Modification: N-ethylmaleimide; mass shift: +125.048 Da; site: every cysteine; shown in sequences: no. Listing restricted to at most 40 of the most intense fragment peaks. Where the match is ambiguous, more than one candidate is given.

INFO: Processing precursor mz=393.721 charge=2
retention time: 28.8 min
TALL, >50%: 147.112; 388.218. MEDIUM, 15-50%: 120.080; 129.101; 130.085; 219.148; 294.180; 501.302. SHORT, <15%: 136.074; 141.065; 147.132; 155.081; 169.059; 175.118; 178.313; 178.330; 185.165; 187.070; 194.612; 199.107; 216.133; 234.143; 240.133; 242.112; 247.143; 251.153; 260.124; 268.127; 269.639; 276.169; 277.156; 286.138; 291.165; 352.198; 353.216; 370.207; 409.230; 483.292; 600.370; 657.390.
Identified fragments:
| m/z | ion |
|---|---|
| 388.218 | y4 |
| 147.112 | y1 |
| 130.085 | y1-17 |
| 129.101 | y1-18 |
| 501.302 | y5 |
| 291.165 | y3 |
| 370.207 | y4-18 |
| 234.143 | y2 |
| 242.112 | internal PGS |
| 216.133 | y2-18 |
| 169.059 | b2-18 |
| 268.127 | b3-18 |
| 187.070 | b2 |
| 657.390 | y7 |
| 194.612 | y4^2 |
| 483.292 | y5-18 |
| 155.081 | internal PG |
| 251.153 | y5^2 |
| 600.370 | y6 |
| 286.138 | b3 |
Candidate: EGVLPGSK
Reliability: near certain, 99%
Chemical formula: C34H59N9O12
Theoretical neutral mass: 785.4283 Da
Intensity explained: 65%
Bonds covered: 7 of 7
Measured neutral mass: 785.427 Da
Residues the ladder does not order: none

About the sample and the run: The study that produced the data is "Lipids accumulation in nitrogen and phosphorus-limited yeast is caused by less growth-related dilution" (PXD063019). Species listed for the study: Yarrowia lipolytica and Rhodotorula toruloides. Sample conditions: strain: IFO0880; material: cells; method: label-free data-dependent acquisition, Orbitrap Fusion Lumos. The digestion used trypsin. Fragmentation was carried out by HCD.